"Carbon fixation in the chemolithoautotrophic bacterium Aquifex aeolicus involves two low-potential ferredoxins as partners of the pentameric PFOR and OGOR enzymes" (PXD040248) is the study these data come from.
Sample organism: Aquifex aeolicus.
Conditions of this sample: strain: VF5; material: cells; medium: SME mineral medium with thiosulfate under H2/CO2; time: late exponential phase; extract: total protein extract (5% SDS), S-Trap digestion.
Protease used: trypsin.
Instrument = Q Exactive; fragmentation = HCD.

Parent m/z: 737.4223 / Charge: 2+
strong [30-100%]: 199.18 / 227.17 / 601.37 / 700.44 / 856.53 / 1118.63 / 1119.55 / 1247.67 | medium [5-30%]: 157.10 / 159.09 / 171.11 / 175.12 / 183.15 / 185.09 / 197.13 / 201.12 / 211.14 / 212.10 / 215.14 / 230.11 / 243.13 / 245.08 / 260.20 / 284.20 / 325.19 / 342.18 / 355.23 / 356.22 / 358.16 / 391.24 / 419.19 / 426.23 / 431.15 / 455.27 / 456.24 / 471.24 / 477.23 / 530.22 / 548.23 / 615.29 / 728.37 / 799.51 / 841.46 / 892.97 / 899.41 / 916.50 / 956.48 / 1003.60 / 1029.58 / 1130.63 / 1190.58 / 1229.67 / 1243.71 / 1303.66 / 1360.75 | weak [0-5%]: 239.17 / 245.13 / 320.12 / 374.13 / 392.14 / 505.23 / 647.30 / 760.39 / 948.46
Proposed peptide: ILEDFGVVPIMLK
ID confidence: secure
Mods: none; Elemental formula: C70H116N14O18S; Mass error: -0.8 ppm; Share of listed intensity explained: 61%; Cleavages seen: 10 of 12; Observed mass: 1472.830 Da
Peak annotations: int. GV at 157.10; int. PI-CO at 183.15; int. VP at 197.13; a2 at 199.18; int. PI at 211.14; int. LE-CO at 215.14; b2 at 227.17; int. LE at 243.13; int. ED at 245.08; int. IM at 245.13; y2 at 260.20; int. DFG at 320.12; int. PIM at 342.18; b3 at 356.22; int. LED at 358.16; int. EDF-H2O at 374.13; y3 at 391.24; int. EDF at 392.14; int. DFGV at 419.19; int. PIML at 455.27; b4 at 471.24; int. LEDF at 505.23; y5 at 601.37; y6 at 700.44; y7 at 799.51; y8 at 856.53; y9 at 1003.60; y10 at 1118.63; y11 at 1247.67; y12 at 1360.75